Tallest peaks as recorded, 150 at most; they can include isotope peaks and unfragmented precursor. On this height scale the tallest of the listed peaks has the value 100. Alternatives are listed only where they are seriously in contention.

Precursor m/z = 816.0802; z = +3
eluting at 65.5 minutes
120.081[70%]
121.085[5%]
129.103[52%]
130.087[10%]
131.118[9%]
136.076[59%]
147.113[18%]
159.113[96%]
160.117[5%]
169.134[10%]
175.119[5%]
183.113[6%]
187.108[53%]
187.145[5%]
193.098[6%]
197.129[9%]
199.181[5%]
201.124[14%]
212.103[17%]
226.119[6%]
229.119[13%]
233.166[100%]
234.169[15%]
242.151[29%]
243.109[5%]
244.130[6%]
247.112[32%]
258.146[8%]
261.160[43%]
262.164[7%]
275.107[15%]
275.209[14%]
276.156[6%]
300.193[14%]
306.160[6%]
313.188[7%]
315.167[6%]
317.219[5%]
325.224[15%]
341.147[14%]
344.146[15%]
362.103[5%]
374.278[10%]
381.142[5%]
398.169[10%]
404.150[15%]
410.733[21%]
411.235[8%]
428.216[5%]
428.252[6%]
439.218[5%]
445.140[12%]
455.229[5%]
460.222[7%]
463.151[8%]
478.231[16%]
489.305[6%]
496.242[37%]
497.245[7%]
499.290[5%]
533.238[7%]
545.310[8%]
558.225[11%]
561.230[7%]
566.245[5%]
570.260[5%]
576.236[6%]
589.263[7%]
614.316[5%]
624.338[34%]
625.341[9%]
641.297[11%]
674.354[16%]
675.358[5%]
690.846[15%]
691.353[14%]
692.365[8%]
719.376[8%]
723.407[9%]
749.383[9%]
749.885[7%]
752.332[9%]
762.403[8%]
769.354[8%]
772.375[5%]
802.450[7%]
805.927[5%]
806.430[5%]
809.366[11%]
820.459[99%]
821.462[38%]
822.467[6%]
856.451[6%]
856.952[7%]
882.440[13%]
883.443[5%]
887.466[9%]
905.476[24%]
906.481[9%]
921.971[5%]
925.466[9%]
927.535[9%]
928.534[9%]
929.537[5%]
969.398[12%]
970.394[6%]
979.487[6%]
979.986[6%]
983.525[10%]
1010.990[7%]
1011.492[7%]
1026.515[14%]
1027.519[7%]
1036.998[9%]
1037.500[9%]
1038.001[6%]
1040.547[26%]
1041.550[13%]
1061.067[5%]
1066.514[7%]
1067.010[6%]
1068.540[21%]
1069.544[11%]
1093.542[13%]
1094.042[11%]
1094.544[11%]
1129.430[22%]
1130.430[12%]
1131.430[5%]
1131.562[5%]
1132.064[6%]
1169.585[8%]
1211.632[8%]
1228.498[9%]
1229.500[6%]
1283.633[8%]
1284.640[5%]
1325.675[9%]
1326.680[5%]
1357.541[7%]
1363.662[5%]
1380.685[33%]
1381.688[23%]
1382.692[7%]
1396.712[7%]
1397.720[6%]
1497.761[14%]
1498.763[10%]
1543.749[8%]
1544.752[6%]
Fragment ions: 120.081: imm F; 121.085: imm F 13C; 129.103: y1-H2O; 130.087: y1-NH3; 136.076: imm Y; 147.113: y1; 233.166: a2; 234.169: a2 13C; 243.109: internal ANG; 261.160: b2; 262.164: b2 13C; 275.209: y2; 344.146: internal LDD; 362.103: internal DDM; 374.278: y3; 463.151: internal DDMT; 489.305: y4; 749.383: y14++; 749.885: y14++ 13C; 762.403: y7; 805.927: y15++; 806.430: y15++ 13C; 856.451: y16++; 856.952: y16++ 13C; 925.466: y8; 979.487: y18++; 979.986: y18++ 13C; 1026.515: y9; 1027.519: y9 13C; 1093.542: y20++; 1094.042: y20++ 13C; 1094.544: y20++ 13C2; 1211.632: y11; 1325.675: y12; 1326.680: y12 13C; 1396.712: y13; 1397.720: y13 13C; 1497.761: y14; 1498.763: y14 13C
Matches:
#1 FLLDDMTITANGKTYASDDVKK | very high
Modifications: none | Molecular formula: C107H172N26O37S | Precursor mass error: +3.7 ppm | Explained intensity: 31% | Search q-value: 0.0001 | Measured neutral mass: 2445.219 Da

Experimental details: Proteins were cut into peptides with trypsin. The instrument was Orbitrap Fusion Lumos, and the fragmentation method was HCD.